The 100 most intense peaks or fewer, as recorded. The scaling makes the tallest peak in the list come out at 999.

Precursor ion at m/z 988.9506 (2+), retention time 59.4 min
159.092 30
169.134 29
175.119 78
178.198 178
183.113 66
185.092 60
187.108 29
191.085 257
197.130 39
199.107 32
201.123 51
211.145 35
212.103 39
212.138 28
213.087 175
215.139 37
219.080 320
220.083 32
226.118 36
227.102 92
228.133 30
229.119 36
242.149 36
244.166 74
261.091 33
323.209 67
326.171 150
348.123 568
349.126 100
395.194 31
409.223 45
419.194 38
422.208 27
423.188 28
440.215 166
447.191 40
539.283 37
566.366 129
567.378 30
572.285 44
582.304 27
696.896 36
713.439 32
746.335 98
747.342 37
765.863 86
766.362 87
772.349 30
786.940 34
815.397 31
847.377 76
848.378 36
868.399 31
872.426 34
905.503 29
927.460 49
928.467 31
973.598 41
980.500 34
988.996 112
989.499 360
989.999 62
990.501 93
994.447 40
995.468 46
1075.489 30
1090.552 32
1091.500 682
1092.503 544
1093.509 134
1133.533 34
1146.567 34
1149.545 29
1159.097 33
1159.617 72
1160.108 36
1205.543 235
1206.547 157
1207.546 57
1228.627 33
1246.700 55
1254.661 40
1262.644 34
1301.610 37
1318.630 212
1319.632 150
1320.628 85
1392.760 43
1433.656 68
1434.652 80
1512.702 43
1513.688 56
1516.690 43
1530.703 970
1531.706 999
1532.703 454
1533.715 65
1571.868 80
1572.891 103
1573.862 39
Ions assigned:
y1 175.119
y3 409.223
y4 572.285
y5 746.335
y6 847.377
y7 994.447
y8 1091.500
y9 1205.543
y10 1318.630
y11 1433.656
y12 1530.703
y12²⁺ 765.863
y13²⁺ 815.397
b2 219.080
b3 348.123
b4 447.191
b7 772.349
y10-NH3 1301.610
y12-H2O 1512.702
y12-NH3 1513.688
b8-H2O 868.399
a2 191.085
a4 419.194
int(VP-CO) 169.134
int(PD-CO) 185.092
int(VP) 197.130
int(EV-CO) 201.123
int(NP) 212.103
int(PD) 213.087
int(LN) 228.133
int(EV) 229.119
int(ME) 261.091
int(EVP) 326.171
int(PDLN) 440.215
b2 isotope 220.083
b3 isotope 349.126
y5 isotope 747.342
y12²⁺ isotope 766.362
y6 isotope 848.378
y8 isotope 1092.503
y8 2nd isotope 1093.509
y9 isotope 1206.547
y9 2nd isotope 1207.546
y10 isotope 1319.632
y10 2nd isotope 1320.628
y11 isotope 1434.652
y12 isotope 1531.706
y12 2nd isotope 1532.703
y12 3rd isotope 1533.715
Candidates:
- SMEVPDLNPFTC(pam)YSFR, 90%
PTMs: propionamide on C12
Elemental formula: C88H129N21O27S2
Monoisotopic mass: 1975.8808 Da
Precursor error: +2.9 ppm
Source protein: Protein sidekick-2 (SDK2, Q58EX2)
Location: 1055-1070
Precursor neutral mass: 1975.887 Da
Order not fixed by the main ion series: S1-M2, S14-F15

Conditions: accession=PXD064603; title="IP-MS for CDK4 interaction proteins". Organism of origin: Homo sapiens. Sample conditions: strain: HEK-293T; material: cells; genotype: Flag-CDK4 overexpression; treatment: anti-Flag immunoprecipitation; time: 48 h after transfection; extract: Flag M2-agarose pull-down, SDS-PAGE. Digestion protease: trypsin. Instrument used: Orbitrap Fusion Lumos. Fragmentation used: HCD.